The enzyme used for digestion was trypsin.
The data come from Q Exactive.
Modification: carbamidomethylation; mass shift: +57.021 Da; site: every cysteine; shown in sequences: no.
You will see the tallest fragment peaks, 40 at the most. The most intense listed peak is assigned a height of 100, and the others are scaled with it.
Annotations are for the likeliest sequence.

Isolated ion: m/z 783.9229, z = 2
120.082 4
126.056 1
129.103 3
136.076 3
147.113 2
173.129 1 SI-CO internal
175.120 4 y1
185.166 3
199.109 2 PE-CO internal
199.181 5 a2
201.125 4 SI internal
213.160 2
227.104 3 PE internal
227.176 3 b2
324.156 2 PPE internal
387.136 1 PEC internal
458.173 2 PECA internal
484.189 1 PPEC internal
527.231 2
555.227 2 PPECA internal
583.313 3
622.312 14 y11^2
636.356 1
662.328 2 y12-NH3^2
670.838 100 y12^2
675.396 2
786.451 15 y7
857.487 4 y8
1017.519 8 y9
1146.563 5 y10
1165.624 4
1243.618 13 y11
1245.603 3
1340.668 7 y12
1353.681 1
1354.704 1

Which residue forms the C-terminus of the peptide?
Arginine, i.e. R.

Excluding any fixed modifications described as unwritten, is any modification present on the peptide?
Negative.

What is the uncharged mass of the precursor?
Result 1565.831 Da; calc: (m/z − 1.00728) × 2.

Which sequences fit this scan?
ILPPECAPNSSILR
Match probability: 0.99

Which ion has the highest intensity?
What appears at m/z 670.838 is y12^2, namely the last 12 residues (PPECAPNSSILR), charge 2+.